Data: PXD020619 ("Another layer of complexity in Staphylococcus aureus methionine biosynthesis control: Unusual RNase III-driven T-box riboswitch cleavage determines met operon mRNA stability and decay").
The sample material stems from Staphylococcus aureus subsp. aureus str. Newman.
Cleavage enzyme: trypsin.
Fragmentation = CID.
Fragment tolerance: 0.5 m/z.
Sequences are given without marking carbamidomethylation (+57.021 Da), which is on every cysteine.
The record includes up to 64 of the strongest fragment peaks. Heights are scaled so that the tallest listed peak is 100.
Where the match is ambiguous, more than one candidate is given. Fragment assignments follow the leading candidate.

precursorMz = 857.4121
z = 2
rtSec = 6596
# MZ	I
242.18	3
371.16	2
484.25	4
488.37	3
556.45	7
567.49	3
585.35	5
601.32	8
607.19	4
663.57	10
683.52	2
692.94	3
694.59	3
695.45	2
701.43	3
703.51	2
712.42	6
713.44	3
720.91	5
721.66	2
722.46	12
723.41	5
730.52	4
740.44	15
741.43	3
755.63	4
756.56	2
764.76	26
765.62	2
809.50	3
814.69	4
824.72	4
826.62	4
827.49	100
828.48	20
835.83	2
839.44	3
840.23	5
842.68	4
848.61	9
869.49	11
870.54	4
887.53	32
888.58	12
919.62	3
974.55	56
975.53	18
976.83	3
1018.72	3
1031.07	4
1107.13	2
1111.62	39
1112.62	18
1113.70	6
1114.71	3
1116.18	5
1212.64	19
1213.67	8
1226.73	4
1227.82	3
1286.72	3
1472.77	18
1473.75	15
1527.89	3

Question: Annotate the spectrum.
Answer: [(242.18, "y2"), (371.16, "b4-H2O"), (484.25, "b5-H2O"), (488.37, "y4"), (556.45, "y9++"), (585.35, "b6-H2O"), (601.32, "y5"), (663.57, "y11++"), (720.91, "y12++"), (722.46, "b7-H2O"), (723.41, "b7-H2O M+1"), (730.52, "y6"), (740.44, "b7"), (741.43, "b7 M+1"), (764.76, "y13++"), (809.50, "y7-H2O"), (827.49, "y7"), (828.48, "y7 M+1"), (848.61, "p-H2O++"), (869.49, "b8-H2O"), (870.54, "b8-H2O M+1"), (887.53, "b8"), (888.58, "b8 M+1"), (974.55, "y8"), (975.53, "y8 M+1"), (1111.62, "y9"), (1112.62, "y9 M+1"), (1212.64, "y10"), (1213.67, "y10 M+1"), (1226.73, "b11"), (1227.82, "b11 M+1"), (1472.77, "b13"), (1473.75, "b13 M+1"), (1527.89, "y13")]

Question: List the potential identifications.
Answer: SVSDLTHFPEIMDGR(+10.01) - 99%

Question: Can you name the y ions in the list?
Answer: y2, y4, y5, y6, y7, y8, y9, y10, y11, y12 and y13.

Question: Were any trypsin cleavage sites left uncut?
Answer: No.

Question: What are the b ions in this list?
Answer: b7, b8, b11 and b13.

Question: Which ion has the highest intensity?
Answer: The ion y7 gives the peak at m/z 827.49; it corresponds to the last 7 residues (PEIMDGR), charge 1+.